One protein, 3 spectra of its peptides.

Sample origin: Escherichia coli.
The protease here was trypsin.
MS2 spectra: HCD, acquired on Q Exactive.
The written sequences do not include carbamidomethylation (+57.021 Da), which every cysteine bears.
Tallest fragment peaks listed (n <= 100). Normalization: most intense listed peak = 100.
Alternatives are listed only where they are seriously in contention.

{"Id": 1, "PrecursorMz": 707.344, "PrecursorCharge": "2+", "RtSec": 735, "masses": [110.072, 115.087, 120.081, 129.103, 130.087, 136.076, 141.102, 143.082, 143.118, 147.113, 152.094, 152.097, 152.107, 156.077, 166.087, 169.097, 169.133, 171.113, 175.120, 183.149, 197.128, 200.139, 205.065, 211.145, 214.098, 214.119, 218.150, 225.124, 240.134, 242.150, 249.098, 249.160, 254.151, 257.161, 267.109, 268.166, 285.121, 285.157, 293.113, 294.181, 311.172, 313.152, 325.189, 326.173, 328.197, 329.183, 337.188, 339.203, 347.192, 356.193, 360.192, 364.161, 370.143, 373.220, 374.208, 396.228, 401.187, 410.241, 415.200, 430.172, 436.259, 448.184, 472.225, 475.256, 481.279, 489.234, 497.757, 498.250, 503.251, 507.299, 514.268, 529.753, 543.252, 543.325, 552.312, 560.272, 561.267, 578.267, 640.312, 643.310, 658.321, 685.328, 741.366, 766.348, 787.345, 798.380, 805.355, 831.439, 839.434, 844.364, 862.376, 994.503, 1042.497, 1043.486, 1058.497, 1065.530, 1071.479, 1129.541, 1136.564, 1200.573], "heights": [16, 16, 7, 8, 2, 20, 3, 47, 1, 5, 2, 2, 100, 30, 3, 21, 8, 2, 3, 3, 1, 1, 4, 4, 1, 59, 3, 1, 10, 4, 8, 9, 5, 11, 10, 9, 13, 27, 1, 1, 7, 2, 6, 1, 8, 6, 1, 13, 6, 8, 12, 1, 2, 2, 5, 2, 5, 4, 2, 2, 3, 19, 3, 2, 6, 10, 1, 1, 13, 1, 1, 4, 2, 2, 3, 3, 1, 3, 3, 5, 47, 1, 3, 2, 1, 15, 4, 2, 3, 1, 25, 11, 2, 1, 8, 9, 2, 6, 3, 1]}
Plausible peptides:
1. AAAAAK[Crotonyl]GM[Oxidation]PLYEH | fairly high
Labelled peaks: 110.072 immonium H, 115.087 a(2), 136.076 immonium Y, 143.082 b(2), 156.077 y(1), 183.149 PL-CO internal, 205.065 GM[Oxidation] internal, 211.145 PL internal, 214.119 b(3), 254.151 K[Crotonyl]G internal, 257.161 a(4), 267.109 y(2)-H2O, 268.166 AK[Crotonyl] internal, 285.121 y(2), 285.157 b(4), 293.113 YE internal, 325.189 AK[Crotonyl]G internal, 328.197 a(5), 339.203 AAK[Crotonyl] internal, 356.193 b(5), 374.208 PLY internal, 401.187 K[Crotonyl]GM[Oxidation] internal, 410.241 AAAK[Crotonyl] internal, 415.200 GM[Oxidation]PL internal, 430.172 y(3)-H2O, 448.184 y(3), 472.225 AK[Crotonyl]GM[Oxidation] internal, 497.757 y(8)-CH4SO++, 503.251 PLYE internal, 529.753 y(8)++, 543.252 y(4)-H2O, 552.312 b(6), 561.267 y(4), 640.312 y(5)-H2O, 658.321 y(5), 787.345 y(6)-H2O, 798.380 y(7)-CH4SO, 805.355 y(6), 844.364 y(7)-H2O, 862.376 y(7), 994.503 y(8)-CH4SO, 1058.497 y(8), 1065.530 y(9)-CH4SO, 1129.541 y(9), 1200.573 y(10)

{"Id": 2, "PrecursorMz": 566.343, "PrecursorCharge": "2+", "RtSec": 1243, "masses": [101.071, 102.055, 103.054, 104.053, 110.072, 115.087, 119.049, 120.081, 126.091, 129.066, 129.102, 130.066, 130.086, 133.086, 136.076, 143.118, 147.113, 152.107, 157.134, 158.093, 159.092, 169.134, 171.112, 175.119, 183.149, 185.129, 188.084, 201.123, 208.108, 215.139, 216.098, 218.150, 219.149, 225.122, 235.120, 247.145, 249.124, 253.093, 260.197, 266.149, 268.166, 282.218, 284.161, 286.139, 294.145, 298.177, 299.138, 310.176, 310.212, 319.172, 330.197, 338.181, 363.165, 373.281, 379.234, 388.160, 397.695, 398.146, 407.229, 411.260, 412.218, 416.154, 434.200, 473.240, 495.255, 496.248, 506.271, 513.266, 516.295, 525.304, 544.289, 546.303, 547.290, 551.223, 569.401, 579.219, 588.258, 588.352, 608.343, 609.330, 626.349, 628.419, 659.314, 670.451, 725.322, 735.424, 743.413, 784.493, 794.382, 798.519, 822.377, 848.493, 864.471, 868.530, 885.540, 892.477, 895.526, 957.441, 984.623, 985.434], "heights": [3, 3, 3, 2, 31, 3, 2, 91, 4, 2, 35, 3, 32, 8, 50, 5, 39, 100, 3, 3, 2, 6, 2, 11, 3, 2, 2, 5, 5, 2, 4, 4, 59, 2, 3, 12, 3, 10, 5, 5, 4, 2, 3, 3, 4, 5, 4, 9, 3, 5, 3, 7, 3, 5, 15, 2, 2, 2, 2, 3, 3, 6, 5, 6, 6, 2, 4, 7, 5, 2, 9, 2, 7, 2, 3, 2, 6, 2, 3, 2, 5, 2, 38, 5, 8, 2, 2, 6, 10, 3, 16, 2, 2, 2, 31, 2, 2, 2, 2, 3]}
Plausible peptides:
1. FVTNTK[Crotonyl]ILK | fairly high
Labelled peaks: 120.081 immonium F, 129.102 y(1)-H2O, 130.086 y(1)-NH3, 147.113 y(1), 219.149 a(2), 247.145 b(2), 260.197 y(2), 373.281 y(3), 411.260 TK[Crotonyl]I internal, 412.218 NTK[Crotonyl] internal, 513.266 TNTK[Crotonyl] internal, 525.304 NTK[Crotonyl]I internal, 569.401 y(4), 670.451 y(5), 784.493 y(6), 885.540 y(7)

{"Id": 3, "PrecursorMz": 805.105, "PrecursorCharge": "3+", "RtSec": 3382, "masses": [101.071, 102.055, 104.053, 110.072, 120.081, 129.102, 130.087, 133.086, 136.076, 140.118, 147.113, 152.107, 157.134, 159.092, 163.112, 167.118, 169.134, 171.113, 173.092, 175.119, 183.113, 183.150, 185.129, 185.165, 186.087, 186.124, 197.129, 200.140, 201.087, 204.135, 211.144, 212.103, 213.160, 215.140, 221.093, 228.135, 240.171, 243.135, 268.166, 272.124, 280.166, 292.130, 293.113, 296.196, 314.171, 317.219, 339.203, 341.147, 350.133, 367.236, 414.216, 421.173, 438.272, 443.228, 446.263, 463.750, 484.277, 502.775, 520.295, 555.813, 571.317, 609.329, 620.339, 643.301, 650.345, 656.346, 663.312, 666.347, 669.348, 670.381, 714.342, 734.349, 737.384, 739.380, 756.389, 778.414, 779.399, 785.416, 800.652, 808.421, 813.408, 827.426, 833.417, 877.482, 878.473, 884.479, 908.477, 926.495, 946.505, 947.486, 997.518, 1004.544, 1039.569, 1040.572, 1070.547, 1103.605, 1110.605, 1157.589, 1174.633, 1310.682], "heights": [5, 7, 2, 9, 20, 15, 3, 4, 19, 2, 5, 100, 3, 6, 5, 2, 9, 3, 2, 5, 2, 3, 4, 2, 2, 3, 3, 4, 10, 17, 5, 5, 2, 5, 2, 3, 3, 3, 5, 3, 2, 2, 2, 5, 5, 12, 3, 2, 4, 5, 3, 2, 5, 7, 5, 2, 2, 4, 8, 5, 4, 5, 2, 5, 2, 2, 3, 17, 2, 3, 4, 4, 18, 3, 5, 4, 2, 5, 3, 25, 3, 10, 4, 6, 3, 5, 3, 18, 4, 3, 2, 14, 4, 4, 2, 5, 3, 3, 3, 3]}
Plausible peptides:
1. LGSNAEALAVIAEAVK[Crotonyl]AAGYELGK | fairly high
Labelled peaks: 102.055 immonium E, 129.102 y(1)-H2O, 130.087 y(1)-NH3, 136.076 immonium Y, 147.113 y(1), 171.113 b(2), 186.124 y(2)-H2O, 204.135 y(2), 272.124 AEA internal, 292.130 AGY internal, 314.171 EAL internal, 317.219 y(3), 339.203 K[Crotonyl]AA internal, 350.133 GYE internal, 367.236 AVK[Crotonyl] internal, 421.173 AGYE internal, 438.272 AVK[Crotonyl]A internal, 443.228 b(5), 446.263 y(4), 502.775 y(9)++, 609.329 y(5), 643.301 b(7), 666.347 y(6), 737.384 y(7), 756.389 b(8), 808.421 y(8), 827.426 b(9), 877.482 y(17)-NH3++, 908.477 b(10)-H2O, 926.495 b(10), 1004.544 y(9), 1039.569 b(11), 1040.572 b(11) iso1, 1103.605 y(10), 1110.605 b(12)

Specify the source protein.
Enolase (eno, P0A6Q1).

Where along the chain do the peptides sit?
AAAAAKGMPLYEH (121-133), LGSNAEALAVIAEAVKAAGYELGK (216-239), FVTNTKILK (320-328).

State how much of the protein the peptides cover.
The protein has 432 residues and they cover 46 of them (11%).